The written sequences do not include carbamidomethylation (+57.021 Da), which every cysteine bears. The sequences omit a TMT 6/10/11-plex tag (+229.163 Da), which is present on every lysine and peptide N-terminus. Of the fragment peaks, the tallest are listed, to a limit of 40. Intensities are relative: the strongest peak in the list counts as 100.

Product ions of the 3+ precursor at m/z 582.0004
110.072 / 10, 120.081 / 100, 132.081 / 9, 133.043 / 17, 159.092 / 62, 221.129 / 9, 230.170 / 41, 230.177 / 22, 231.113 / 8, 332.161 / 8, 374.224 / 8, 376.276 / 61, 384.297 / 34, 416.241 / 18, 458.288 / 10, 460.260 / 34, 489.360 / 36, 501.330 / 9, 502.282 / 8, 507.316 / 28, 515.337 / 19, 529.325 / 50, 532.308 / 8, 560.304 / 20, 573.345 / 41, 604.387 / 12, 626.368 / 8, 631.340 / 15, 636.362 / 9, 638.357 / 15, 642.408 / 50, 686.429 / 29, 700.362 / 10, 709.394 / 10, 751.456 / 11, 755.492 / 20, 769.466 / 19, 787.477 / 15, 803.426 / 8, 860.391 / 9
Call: TEIITFTAMMK (almost certain)
Calculated monoisotopic mass: 1742.9716 Da
Precursor error: +4.4 ppm
Share of listed intensity explained: 43%
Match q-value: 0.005
Protein match: E3 ubiquitin-protein ligase UBR4 (UBR4, Q5T4S7)
Location: 146-156
Organism: Homo sapiens
Measured neutral mass: 1742.979 Da
Residues whose order the peaks leave open: T1-E2, F6-T7
Assigned peaks: 120.081 F immonium; 230.170 intact tag; 376.276 y1; 460.260 b2; 507.316 y2; 573.345 b3; 638.357 y3; 686.429 b4; 709.394 y4; 769.466 b5-H2O; 787.477 b5

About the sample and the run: Species sampled: Homo sapiens. Sample details: run type: fraction series; material: cells; fraction: 7. Protease for the digest: trypsin. Spectra from Q Exactive HF, fragmentation method HCD.